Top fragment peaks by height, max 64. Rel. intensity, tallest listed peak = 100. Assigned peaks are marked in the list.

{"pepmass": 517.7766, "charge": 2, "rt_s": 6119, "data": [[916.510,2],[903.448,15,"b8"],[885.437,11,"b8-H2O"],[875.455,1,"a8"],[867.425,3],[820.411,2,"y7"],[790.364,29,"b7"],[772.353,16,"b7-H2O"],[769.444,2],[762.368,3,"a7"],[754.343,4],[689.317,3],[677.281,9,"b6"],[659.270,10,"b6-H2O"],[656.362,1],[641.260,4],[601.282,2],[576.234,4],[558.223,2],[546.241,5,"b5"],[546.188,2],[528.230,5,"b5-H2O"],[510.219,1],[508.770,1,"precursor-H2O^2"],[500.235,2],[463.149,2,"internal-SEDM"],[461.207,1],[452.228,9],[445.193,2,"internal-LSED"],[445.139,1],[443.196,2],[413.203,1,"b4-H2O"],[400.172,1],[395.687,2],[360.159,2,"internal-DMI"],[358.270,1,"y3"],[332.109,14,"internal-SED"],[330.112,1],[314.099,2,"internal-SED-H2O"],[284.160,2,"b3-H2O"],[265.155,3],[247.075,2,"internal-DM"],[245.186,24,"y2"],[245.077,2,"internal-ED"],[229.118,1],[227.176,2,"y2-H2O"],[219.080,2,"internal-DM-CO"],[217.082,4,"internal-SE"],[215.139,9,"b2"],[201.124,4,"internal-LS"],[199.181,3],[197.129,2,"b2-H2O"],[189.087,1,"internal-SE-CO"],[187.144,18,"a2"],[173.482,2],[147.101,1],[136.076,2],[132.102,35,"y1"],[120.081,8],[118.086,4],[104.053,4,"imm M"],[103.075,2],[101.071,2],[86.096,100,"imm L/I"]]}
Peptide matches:
1. TLSEDMILL: confident
Molecular formula: C45H79N9O16S
Explained intensity: 81%
Precursor neutral mass: 1033.539 Da
Order not shown by the fragments: T1-L2, S3-D5

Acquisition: The sample was taken from Homo sapiens. Sample details: run type: fraction series; strain: SK-N-MC expressing HLA-A*02:01; material: cells; health: Ewing sarcoma; treatment: interferon gamma; dose: 100 IU/mL; time: 24 h; extract: HLA class I peptides (bb7.2 immunoprecipitation); fraction: 4. The samples were not digested with a protease. Spectra were recorded on Orbitrap Fusion using HCD fragmentation.